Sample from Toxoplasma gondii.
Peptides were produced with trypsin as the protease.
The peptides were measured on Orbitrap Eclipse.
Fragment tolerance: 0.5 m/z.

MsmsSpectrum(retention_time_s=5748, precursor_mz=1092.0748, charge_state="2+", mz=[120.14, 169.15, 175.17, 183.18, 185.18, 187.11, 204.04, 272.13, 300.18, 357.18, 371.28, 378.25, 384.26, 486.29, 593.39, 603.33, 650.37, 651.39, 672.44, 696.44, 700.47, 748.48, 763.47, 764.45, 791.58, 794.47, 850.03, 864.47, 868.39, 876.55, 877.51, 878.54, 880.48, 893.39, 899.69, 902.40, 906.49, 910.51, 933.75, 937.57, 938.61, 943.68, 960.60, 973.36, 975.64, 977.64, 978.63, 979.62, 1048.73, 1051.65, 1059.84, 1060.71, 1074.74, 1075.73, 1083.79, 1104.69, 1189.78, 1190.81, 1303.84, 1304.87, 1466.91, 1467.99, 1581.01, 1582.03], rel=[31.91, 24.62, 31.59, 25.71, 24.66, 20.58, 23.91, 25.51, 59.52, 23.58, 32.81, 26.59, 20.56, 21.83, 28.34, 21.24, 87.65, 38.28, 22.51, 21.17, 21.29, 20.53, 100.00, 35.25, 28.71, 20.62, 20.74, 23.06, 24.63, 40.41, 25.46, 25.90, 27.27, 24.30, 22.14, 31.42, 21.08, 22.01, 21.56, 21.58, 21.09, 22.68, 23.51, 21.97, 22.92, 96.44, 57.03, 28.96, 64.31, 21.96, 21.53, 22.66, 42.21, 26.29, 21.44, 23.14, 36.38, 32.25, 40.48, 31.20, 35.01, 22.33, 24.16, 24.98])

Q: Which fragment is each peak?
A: 120.14 imm. F; 185.18 b2; 187.11 y2-NH3; 272.13 a3; 300.18 b3; 371.28 a4; 378.25 y4; 593.39 y6; 603.33 b6; 650.37 y7; 651.39 y7 13C; 700.47 b7-NH3; 763.47 y8; 764.45 y8 13C; 864.47 y16^2; 876.55 y9; 877.51 y9 13C; 880.48 b8; 933.75 y18-H2O^2; 960.60 y10-NH3; 977.64 y10; 978.63 y10 13C; 1189.78 y12; 1190.81 y12 13C; 1303.84 y13; 1304.87 y13 13C; 1466.91 y14; 1467.99 y14 13C; 1581.01 y15; 1582.03 y15 13C

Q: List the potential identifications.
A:
1) LADVGFNYNVITILGSQSSGK (prob. 99%)

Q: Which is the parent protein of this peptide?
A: Protein SEY1 homolog (TGME49_314970, S8G2I6), residues 46 to 66.